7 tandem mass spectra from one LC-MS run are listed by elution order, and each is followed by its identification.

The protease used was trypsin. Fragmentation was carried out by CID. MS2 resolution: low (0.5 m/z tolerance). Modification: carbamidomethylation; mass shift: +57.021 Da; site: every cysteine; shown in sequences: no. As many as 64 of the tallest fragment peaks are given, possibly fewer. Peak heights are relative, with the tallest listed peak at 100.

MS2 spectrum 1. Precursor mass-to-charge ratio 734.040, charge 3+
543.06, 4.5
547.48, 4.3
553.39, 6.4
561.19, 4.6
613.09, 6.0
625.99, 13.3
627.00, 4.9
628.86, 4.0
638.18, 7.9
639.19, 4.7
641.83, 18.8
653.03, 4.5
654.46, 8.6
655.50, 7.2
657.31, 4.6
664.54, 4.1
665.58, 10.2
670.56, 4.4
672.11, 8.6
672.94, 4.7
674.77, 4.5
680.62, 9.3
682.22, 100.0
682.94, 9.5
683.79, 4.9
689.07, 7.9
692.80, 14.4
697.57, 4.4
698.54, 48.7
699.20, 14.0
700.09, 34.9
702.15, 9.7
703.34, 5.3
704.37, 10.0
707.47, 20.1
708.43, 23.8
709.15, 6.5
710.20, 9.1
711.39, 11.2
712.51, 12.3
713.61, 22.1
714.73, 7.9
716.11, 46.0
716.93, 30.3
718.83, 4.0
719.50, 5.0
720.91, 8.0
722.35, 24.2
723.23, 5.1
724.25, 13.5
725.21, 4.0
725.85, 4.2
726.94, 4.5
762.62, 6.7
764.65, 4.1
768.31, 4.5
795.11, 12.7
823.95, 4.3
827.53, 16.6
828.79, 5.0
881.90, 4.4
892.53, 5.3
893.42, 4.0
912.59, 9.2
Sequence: APLRVQVQDNEGCSVEATVK
Probability: 0.90
Bond coverage: 5 of 19
Neutral mass: 2199.098 Da
Assignments:
543.06, 4.5 = ?
547.48, 4.3 = ?
553.39, 6.4 = ?
561.19, 4.6 = ?
613.09, 6.0 = ?
625.99, 13.3 = b11(2+)
627.00, 4.9 = ?
628.86, 4.0 = ?
638.18, 7.9 = ?
639.19, 4.7 = ?
641.83, 18.8 = ?
653.03, 4.5 = ?
654.46, 8.6 = b12(2+)
655.50, 7.2 = ?
657.31, 4.6 = ?
664.54, 4.1 = ?
665.58, 10.2 = b6
670.56, 4.4 = ?
672.11, 8.6 = ?
672.94, 4.7 = ?
674.77, 4.5 = ?
680.62, 9.3 = ?
682.22, 100.0 = ?
682.94, 9.5 = ?
683.79, 4.9 = ?
689.07, 7.9 = ?
692.80, 14.4 = ?
697.57, 4.4 = ?
698.54, 48.7 = ?
699.20, 14.0 = ?
700.09, 34.9 = ?
702.15, 9.7 = ?
703.34, 5.3 = ?
704.37, 10.0 = ?
707.47, 20.1 = ?
708.43, 23.8 = ?
709.15, 6.5 = ?
710.20, 9.1 = ?
711.39, 11.2 = ?
712.51, 12.3 = ?
713.61, 22.1 = ?
714.73, 7.9 = ?
716.11, 46.0 = ?
716.93, 30.3 = ?
718.83, 4.0 = ?
719.50, 5.0 = ?
720.91, 8.0 = ?
722.35, 24.2 = ?
723.23, 5.1 = ?
724.25, 13.5 = ?
725.21, 4.0 = ?
725.85, 4.2 = ?
726.94, 4.5 = ?
762.62, 6.7 = ?
764.65, 4.1 = ?
768.31, 4.5 = ?
795.11, 12.7 = ?
823.95, 4.3 = ?
827.53, 16.6 = b15(2+)
828.79, 5.0 = ?
881.90, 4.4 = ?
892.53, 5.3 = b8
893.42, 4.0 = ?
912.59, 9.2 = ?

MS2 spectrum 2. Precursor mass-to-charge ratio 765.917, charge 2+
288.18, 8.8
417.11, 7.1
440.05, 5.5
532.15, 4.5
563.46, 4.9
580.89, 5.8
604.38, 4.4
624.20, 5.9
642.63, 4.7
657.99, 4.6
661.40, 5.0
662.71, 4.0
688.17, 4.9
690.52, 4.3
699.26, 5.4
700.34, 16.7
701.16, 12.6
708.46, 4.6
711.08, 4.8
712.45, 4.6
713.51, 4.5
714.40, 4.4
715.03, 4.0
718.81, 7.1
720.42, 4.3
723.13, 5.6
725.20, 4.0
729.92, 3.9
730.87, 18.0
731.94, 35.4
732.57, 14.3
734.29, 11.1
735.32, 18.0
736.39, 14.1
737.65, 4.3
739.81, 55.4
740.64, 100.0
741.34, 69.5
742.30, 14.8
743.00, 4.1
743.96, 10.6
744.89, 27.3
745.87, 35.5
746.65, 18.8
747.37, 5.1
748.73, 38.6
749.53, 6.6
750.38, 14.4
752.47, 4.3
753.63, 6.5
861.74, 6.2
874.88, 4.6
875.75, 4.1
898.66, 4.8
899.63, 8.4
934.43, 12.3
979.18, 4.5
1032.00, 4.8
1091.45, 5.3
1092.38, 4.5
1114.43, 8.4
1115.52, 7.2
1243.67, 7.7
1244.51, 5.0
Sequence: GRLLPYVAEDELR
Probability: 0.90
Bond coverage: 7 of 12
Neutral mass: 1529.819 Da
Assignments:
288.18, 8.8 = y2
417.11, 7.1 = y3
440.05, 5.5 = ?
532.15, 4.5 = y4
563.46, 4.9 = ?
580.89, 5.8 = ?
604.38, 4.4 = ?
624.20, 5.9 = ?
642.63, 4.7 = ?
657.99, 4.6 = ?
661.40, 5.0 = y5
662.71, 4.0 = ?
688.17, 4.9 = ?
690.52, 4.3 = ?
699.26, 5.4 = ?
700.34, 16.7 = b6
701.16, 12.6 = ?
708.46, 4.6 = ?
711.08, 4.8 = ?
712.45, 4.6 = ?
713.51, 4.5 = ?
714.40, 4.4 = ?
715.03, 4.0 = ?
718.81, 7.1 = ?
720.42, 4.3 = ?
723.13, 5.6 = ?
725.20, 4.0 = ?
729.92, 3.9 = ?
730.87, 18.0 = ?
731.94, 35.4 = y6
732.57, 14.3 = ?
734.29, 11.1 = ?
735.32, 18.0 = ?
736.39, 14.1 = ?
737.65, 4.3 = ?
739.81, 55.4 = ?
740.64, 100.0 = ?
741.34, 69.5 = ?
742.30, 14.8 = ?
743.00, 4.1 = ?
743.96, 10.6 = ?
744.89, 27.3 = ?
745.87, 35.5 = ?
746.65, 18.8 = ?
747.37, 5.1 = ?
748.73, 38.6 = ?
749.53, 6.6 = ?
750.38, 14.4 = ?
752.47, 4.3 = ?
753.63, 6.5 = ?
861.74, 6.2 = ?
874.88, 4.6 = ?
875.75, 4.1 = ?
898.66, 4.8 = ?
899.63, 8.4 = ?
934.43, 12.3 = ?
979.18, 4.5 = ?
1032.00, 4.8 = ?
1091.45, 5.3 = y9
1092.38, 4.5 = y9 isotope
1114.43, 8.4 = b10
1115.52, 7.2 = b10 isotope
1243.67, 7.7 = b11
1244.51, 5.0 = b11 isotope

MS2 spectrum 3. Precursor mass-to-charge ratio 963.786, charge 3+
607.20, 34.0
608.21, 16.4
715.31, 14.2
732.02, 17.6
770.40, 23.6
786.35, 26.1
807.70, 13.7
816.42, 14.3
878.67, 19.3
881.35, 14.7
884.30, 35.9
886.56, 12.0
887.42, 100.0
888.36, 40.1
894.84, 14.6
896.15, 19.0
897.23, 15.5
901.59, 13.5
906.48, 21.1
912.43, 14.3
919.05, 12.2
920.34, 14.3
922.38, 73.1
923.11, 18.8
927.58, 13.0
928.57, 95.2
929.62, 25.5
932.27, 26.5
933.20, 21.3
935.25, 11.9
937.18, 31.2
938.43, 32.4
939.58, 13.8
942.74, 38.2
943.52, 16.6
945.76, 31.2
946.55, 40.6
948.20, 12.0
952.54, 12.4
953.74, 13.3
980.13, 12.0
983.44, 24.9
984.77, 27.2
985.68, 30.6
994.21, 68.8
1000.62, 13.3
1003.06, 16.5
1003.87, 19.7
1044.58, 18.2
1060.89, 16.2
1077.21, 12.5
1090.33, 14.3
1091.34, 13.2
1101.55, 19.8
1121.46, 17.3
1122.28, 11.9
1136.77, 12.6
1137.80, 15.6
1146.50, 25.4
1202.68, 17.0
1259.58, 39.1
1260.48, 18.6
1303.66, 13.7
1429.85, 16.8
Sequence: SPTSPIQSTDDEKEDIYVNYPTFSR
Probability: 0.90
Bond coverage: 7 of 24
Neutral mass: 2888.336 Da
Assignments:
607.20, 34.0 = y5
608.21, 16.4 = y5 isotope
715.31, 14.2 = ?
732.02, 17.6 = ?
770.40, 23.6 = y6
786.35, 26.1 = ?
807.70, 13.7 = ?
816.42, 14.3 = ?
878.67, 19.3 = ?
881.35, 14.7 = b9-18 or y14(2+)
884.30, 35.9 = y7
886.56, 12.0 = ?
887.42, 100.0 = ?
888.36, 40.1 = ?
894.84, 14.6 = ?
896.15, 19.0 = ?
897.23, 15.5 = ?
901.59, 13.5 = ?
906.48, 21.1 = ?
912.43, 14.3 = ?
919.05, 12.2 = ?
920.34, 14.3 = ?
922.38, 73.1 = ?
923.11, 18.8 = ?
927.58, 13.0 = ?
928.57, 95.2 = ?
929.62, 25.5 = ?
932.27, 26.5 = ?
933.20, 21.3 = ?
935.25, 11.9 = ?
937.18, 31.2 = ?
938.43, 32.4 = y15(2+)
939.58, 13.8 = ?
942.74, 38.2 = ?
943.52, 16.6 = ?
945.76, 31.2 = ?
946.55, 40.6 = ?
948.20, 12.0 = ?
952.54, 12.4 = ?
953.74, 13.3 = ?
980.13, 12.0 = ?
983.44, 24.9 = y8
984.77, 27.2 = ?
985.68, 30.6 = ?
994.21, 68.8 = ?
1000.62, 13.3 = ?
1003.06, 16.5 = ?
1003.87, 19.7 = b18(2+)
1044.58, 18.2 = ?
1060.89, 16.2 = b19(2+)
1077.21, 12.5 = ?
1090.33, 14.3 = ?
1091.34, 13.2 = ?
1101.55, 19.8 = ?
1121.46, 17.3 = ?
1122.28, 11.9 = ?
1136.77, 12.6 = ?
1137.80, 15.6 = ?
1146.50, 25.4 = y9
1202.68, 17.0 = ?
1259.58, 39.1 = y10
1260.48, 18.6 = y10 isotope
1303.66, 13.7 = ?
1429.85, 16.8 = ?

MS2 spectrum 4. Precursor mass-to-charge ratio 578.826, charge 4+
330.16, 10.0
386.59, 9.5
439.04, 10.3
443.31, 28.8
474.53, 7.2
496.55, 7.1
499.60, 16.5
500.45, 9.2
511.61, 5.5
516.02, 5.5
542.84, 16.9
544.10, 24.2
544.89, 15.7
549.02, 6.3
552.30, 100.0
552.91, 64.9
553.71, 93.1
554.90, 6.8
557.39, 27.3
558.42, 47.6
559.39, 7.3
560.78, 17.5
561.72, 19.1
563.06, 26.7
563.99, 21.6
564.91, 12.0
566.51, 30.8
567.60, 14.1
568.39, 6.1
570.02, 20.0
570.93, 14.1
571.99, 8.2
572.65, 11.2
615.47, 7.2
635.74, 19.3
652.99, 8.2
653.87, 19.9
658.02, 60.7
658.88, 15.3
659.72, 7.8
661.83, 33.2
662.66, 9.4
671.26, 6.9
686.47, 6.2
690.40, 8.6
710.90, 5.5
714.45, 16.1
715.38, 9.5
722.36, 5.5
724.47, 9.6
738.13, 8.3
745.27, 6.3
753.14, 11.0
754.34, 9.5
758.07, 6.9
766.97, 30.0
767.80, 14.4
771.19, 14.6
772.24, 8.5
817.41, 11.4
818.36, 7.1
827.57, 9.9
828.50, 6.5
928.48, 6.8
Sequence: RHM(ox)FALLLPNISDASIELKK
Probability: 0.90
Bond coverage: 5 of 19
Neutral mass: 2311.275 Da
Assignments:
330.16, 10.0 = b5(2+)
386.59, 9.5 = ?
439.04, 10.3 = ?
443.31, 28.8 = ?
474.53, 7.2 = ?
496.55, 7.1 = ?
499.60, 16.5 = ?
500.45, 9.2 = ?
511.61, 5.5 = ?
516.02, 5.5 = ?
542.84, 16.9 = ?
544.10, 24.2 = ?
544.89, 15.7 = ?
549.02, 6.3 = ?
552.30, 100.0 = y10(2+) or y15(3+)
552.91, 64.9 = ?
553.71, 93.1 = ?
554.90, 6.8 = ?
557.39, 27.3 = ?
558.42, 47.6 = ?
559.39, 7.3 = ?
560.78, 17.5 = ?
561.72, 19.1 = ?
563.06, 26.7 = ?
563.99, 21.6 = ?
564.91, 12.0 = ?
566.51, 30.8 = ?
567.60, 14.1 = ?
568.39, 6.1 = ?
570.02, 20.0 = ?
570.93, 14.1 = ?
571.99, 8.2 = ?
572.65, 11.2 = ?
615.47, 7.2 = ?
635.74, 19.3 = ?
652.99, 8.2 = ?
653.87, 19.9 = ?
658.02, 60.7 = y12(2+)
658.88, 15.3 = ?
659.72, 7.8 = ?
661.83, 33.2 = b11(2+)
662.66, 9.4 = ?
671.26, 6.9 = ?
686.47, 6.2 = ?
690.40, 8.6 = ?
710.90, 5.5 = ?
714.45, 16.1 = y13(2+)
715.38, 9.5 = ?
722.36, 5.5 = ?
724.47, 9.6 = ?
738.13, 8.3 = ?
745.27, 6.3 = ?
753.14, 11.0 = ?
754.34, 9.5 = ?
758.07, 6.9 = ?
766.97, 30.0 = ?
767.80, 14.4 = ?
771.19, 14.6 = y14(2+)
772.24, 8.5 = ?
817.41, 11.4 = ?
818.36, 7.1 = ?
827.57, 9.9 = y15(2+)
828.50, 6.5 = ?
928.48, 6.8 = ?

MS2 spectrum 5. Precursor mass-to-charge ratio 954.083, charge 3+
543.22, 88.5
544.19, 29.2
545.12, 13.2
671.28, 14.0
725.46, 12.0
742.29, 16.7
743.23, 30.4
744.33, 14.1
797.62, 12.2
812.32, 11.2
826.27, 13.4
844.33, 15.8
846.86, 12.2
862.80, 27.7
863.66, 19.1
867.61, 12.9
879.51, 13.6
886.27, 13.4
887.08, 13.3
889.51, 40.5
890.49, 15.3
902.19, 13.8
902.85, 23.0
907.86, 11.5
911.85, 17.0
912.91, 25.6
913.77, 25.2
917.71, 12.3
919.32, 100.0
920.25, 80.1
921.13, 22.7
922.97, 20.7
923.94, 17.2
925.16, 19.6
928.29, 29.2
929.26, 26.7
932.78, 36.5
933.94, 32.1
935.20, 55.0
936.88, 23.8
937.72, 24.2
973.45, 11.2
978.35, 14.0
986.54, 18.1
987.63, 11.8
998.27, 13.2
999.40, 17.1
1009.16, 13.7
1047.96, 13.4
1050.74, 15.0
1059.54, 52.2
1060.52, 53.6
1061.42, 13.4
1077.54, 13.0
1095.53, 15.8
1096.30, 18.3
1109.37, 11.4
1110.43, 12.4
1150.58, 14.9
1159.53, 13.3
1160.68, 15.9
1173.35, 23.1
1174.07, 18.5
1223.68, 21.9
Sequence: DSLTVQVTFDCDCACQAFAQPSSPR
Probability: 0.90
Bond coverage: 7 of 24
Neutral mass: 2859.227 Da
Assignments:
543.22, 88.5 = y5
544.19, 29.2 = y5 isotope
545.12, 13.2 = ?
671.28, 14.0 = y6
725.46, 12.0 = ?
742.29, 16.7 = y7
743.23, 30.4 = b7
744.33, 14.1 = b7 isotope
797.62, 12.2 = ?
812.32, 11.2 = ?
826.27, 13.4 = ?
844.33, 15.8 = b8
846.86, 12.2 = ?
862.80, 27.7 = ?
863.66, 19.1 = ?
867.61, 12.9 = ?
879.51, 13.6 = ?
886.27, 13.4 = ?
887.08, 13.3 = ?
889.51, 40.5 = y8
890.49, 15.3 = y8 isotope
902.19, 13.8 = ?
902.85, 23.0 = ?
907.86, 11.5 = ?
911.85, 17.0 = ?
912.91, 25.6 = ?
913.77, 25.2 = ?
917.71, 12.3 = ?
919.32, 100.0 = ?
920.25, 80.1 = ?
921.13, 22.7 = ?
922.97, 20.7 = ?
923.94, 17.2 = ?
925.16, 19.6 = ?
928.29, 29.2 = ?
929.26, 26.7 = ?
932.78, 36.5 = ?
933.94, 32.1 = ?
935.20, 55.0 = y16(2+)
936.88, 23.8 = ?
937.72, 24.2 = ?
973.45, 11.2 = b9-18
978.35, 14.0 = ?
986.54, 18.1 = b17(2+)
987.63, 11.8 = ?
998.27, 13.2 = ?
999.40, 17.1 = ?
1009.16, 13.7 = y17(2+)
1047.96, 13.4 = ?
1050.74, 15.0 = ?
1059.54, 52.2 = y18(2+)
1060.52, 53.6 = ?
1061.42, 13.4 = ?
1077.54, 13.0 = ?
1095.53, 15.8 = b19(2+)
1096.30, 18.3 = ?
1109.37, 11.4 = ?
1110.43, 12.4 = ?
1150.58, 14.9 = ?
1159.53, 13.3 = b20(2+)
1160.68, 15.9 = ?
1173.35, 23.1 = ?
1174.07, 18.5 = ?
1223.68, 21.9 = ?

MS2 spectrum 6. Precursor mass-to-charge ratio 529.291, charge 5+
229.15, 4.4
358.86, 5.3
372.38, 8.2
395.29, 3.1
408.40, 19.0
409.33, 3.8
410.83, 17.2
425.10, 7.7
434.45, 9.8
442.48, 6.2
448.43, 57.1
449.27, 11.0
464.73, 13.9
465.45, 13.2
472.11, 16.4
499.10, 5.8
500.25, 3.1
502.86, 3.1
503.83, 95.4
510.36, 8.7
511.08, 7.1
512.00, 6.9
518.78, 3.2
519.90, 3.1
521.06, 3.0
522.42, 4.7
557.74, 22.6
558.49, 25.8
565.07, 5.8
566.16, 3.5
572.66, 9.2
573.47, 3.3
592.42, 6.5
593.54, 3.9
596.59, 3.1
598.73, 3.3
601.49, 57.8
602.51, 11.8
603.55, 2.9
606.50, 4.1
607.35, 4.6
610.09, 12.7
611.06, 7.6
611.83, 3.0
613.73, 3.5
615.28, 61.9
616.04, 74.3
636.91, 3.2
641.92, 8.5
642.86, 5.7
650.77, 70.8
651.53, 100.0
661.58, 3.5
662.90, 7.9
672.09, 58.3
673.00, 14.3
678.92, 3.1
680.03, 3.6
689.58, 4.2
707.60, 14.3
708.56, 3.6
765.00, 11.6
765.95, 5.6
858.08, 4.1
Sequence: KVFNHCLTGSGVIDWLVSNKLVR
Probability: 0.90
Bond coverage: 6 of 22
Neutral mass: 2641.419 Da
Assignments:
229.15, 4.4 = ?
358.86, 5.3 = ?
372.38, 8.2 = ?
395.29, 3.1 = ?
408.40, 19.0 = y7(2+)
409.33, 3.8 = ?
410.83, 17.2 = ?
425.10, 7.7 = ?
434.45, 9.8 = b12(3+)
442.48, 6.2 = ?
448.43, 57.1 = y11(3+)
449.27, 11.0 = ?
464.73, 13.9 = y8(2+)
465.45, 13.2 = ?
472.11, 16.4 = b13(3+) or b4-17
499.10, 5.8 = ?
500.25, 3.1 = ?
502.86, 3.1 = ?
503.83, 95.4 = ?
510.36, 8.7 = b14(3+)
511.08, 7.1 = ?
512.00, 6.9 = ?
518.78, 3.2 = ?
519.90, 3.1 = ?
521.06, 3.0 = ?
522.42, 4.7 = ?
557.74, 22.6 = y9(2+)
558.49, 25.8 = ?
565.07, 5.8 = ?
566.16, 3.5 = ?
572.66, 9.2 = b15(3+) or b10(2+)
573.47, 3.3 = ?
592.42, 6.5 = ?
593.54, 3.9 = ?
596.59, 3.1 = ?
598.73, 3.3 = ?
601.49, 57.8 = b11(2+)
602.51, 11.8 = ?
603.55, 2.9 = ?
606.50, 4.1 = ?
607.35, 4.6 = ?
610.09, 12.7 = b16(3+)
611.06, 7.6 = ?
611.83, 3.0 = ?
613.73, 3.5 = ?
615.28, 61.9 = y10(2+)
616.04, 74.3 = ?
636.91, 3.2 = ?
641.92, 8.5 = b12-18(2+)
642.86, 5.7 = ?
650.77, 70.8 = b12(2+)
651.53, 100.0 = ?
661.58, 3.5 = ?
662.90, 7.9 = ?
672.09, 58.3 = y11(2+)
673.00, 14.3 = ?
678.92, 3.1 = ?
680.03, 3.6 = ?
689.58, 4.2 = ?
707.60, 14.3 = b13(2+)
708.56, 3.6 = ?
765.00, 11.6 = b14(2+)
765.95, 5.6 = ?
858.08, 4.1 = b15(2+)

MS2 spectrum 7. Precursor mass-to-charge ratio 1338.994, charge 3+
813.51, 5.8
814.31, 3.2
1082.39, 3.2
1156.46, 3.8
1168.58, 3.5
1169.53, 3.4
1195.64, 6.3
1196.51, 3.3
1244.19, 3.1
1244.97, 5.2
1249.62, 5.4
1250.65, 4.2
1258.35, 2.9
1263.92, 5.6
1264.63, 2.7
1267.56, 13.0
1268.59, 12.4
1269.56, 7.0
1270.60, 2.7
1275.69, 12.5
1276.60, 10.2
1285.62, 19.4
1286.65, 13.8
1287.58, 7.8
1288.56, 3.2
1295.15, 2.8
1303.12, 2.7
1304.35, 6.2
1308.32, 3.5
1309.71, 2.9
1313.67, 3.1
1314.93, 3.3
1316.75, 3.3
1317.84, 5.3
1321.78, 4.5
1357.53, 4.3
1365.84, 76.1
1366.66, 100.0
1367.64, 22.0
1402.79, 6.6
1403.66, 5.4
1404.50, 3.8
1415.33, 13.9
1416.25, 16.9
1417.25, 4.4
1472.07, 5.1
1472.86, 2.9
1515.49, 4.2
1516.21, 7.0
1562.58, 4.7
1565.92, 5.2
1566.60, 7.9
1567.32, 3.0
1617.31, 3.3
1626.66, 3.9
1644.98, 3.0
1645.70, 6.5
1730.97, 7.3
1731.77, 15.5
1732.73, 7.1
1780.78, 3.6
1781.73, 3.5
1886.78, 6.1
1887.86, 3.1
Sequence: ILTQVGDGTTSLVPGWNLFCTEPEPVTSFHCEVVPK
Probability: 0.90
Bond coverage: 6 of 35
Neutral mass: 4013.960 Da
Assignments:
813.51, 5.8 = ?
814.31, 3.2 = ?
1082.39, 3.2 = ?
1156.46, 3.8 = ?
1168.58, 3.5 = b12-18
1169.53, 3.4 = ?
1195.64, 6.3 = ?
1196.51, 3.3 = ?
1244.19, 3.1 = b23(2+)
1244.97, 5.2 = ?
1249.62, 5.4 = ?
1250.65, 4.2 = ?
1258.35, 2.9 = ?
1263.92, 5.6 = ?
1264.63, 2.7 = ?
1267.56, 13.0 = b13-18
1268.59, 12.4 = b13-18 isotope
1269.56, 7.0 = ?
1270.60, 2.7 = ?
1275.69, 12.5 = ?
1276.60, 10.2 = ?
1285.62, 19.4 = b13 or y11-17
1286.65, 13.8 = ?
1287.58, 7.8 = ?
1288.56, 3.2 = ?
1295.15, 2.8 = ?
1303.12, 2.7 = ?
1304.35, 6.2 = ?
1308.32, 3.5 = ?
1309.71, 2.9 = ?
1313.67, 3.1 = ?
1314.93, 3.3 = ?
1316.75, 3.3 = ?
1317.84, 5.3 = ?
1321.78, 4.5 = ?
1357.53, 4.3 = ?
1365.84, 76.1 = y23(2+)
1366.66, 100.0 = ?
1367.64, 22.0 = ?
1402.79, 6.6 = ?
1403.66, 5.4 = ?
1404.50, 3.8 = ?
1415.33, 13.9 = y24(2+)
1416.25, 16.9 = ?
1417.25, 4.4 = ?
1472.07, 5.1 = ?
1472.86, 2.9 = ?
1515.49, 4.2 = y26(2+)
1516.21, 7.0 = ?
1562.58, 4.7 = ?
1565.92, 5.2 = ?
1566.60, 7.9 = ?
1567.32, 3.0 = ?
1617.31, 3.3 = ?
1626.66, 3.9 = ?
1644.98, 3.0 = y29(2+)
1645.70, 6.5 = ?
1730.97, 7.3 = y31(2+)
1731.77, 15.5 = ?
1732.73, 7.1 = ?
1780.78, 3.6 = ?
1781.73, 3.5 = ?
1886.78, 6.1 = ?
1887.86, 3.1 = ?